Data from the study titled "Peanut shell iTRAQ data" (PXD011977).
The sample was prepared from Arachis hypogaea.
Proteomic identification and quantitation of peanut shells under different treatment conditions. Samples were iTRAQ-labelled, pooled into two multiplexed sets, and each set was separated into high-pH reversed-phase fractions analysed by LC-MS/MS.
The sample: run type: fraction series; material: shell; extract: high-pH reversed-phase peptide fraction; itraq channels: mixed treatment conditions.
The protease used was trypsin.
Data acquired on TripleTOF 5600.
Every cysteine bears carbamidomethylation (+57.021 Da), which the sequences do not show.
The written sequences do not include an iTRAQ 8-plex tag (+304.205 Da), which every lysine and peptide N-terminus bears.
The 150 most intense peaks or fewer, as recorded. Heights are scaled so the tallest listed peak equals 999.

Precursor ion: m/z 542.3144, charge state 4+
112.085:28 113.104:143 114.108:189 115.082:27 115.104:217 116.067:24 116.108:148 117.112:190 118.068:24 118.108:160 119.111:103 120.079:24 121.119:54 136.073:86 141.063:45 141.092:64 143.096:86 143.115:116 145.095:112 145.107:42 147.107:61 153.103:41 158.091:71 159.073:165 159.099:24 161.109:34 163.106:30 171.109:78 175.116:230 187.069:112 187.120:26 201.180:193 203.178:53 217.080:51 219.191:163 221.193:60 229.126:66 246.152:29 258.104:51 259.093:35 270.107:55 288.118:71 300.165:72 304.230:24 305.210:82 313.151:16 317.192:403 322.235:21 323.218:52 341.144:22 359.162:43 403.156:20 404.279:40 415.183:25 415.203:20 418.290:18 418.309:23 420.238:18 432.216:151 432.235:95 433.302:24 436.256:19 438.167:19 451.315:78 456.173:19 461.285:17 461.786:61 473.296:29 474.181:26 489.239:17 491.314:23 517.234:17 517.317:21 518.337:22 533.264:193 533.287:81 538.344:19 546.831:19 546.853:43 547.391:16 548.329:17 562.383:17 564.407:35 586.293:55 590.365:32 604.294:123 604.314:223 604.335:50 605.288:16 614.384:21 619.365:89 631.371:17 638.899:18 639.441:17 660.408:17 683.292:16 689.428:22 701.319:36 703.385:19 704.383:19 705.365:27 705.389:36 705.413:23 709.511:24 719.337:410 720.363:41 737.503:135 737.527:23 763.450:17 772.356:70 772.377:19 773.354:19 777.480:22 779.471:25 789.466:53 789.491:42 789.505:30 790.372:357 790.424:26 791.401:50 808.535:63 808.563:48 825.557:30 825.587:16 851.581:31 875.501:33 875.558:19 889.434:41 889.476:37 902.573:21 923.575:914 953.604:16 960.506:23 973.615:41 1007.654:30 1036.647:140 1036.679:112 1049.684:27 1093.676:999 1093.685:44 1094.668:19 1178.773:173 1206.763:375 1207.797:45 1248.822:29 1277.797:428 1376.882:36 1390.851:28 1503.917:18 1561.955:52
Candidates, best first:
- KADIGIAVADATDAAR [0.99]
Formula: C79[13C]14H160N26[15N]2O30
Share of listed intensity explained: 54%
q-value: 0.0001
Neutral mass: 2165.228 Da
Assigned peaks:
113.104: tag reporter
114.108: tag reporter
115.104: tag reporter
116.108: tag reporter
117.112: tag reporter
118.108: tag reporter
119.111: tag reporter
121.119: tag reporter
158.091: y1-NH3
159.099: y3++
175.116: y1
187.069: int. AD
217.080: int. TD
229.126: y2-NH3
246.152: y2
270.107: int. DAT-H2O
288.118: int. DAT
300.165: y3-NH3
305.210: whole tag
317.192: y3
432.216: y4
533.264: y5
538.344: b5-H2O++
586.293: y6-H2O
604.314: y6
701.319: y7-H2O
709.511: a1
719.337: y7
737.503: b1
772.356: y8-H2O
773.354: y8-H2O iso1
790.372: y8
808.563: b2
889.434: y9
923.575: b3
1036.647: b4
1093.685: b5
1178.773: a6
1206.763: b6
1277.797: b7
1376.882: b8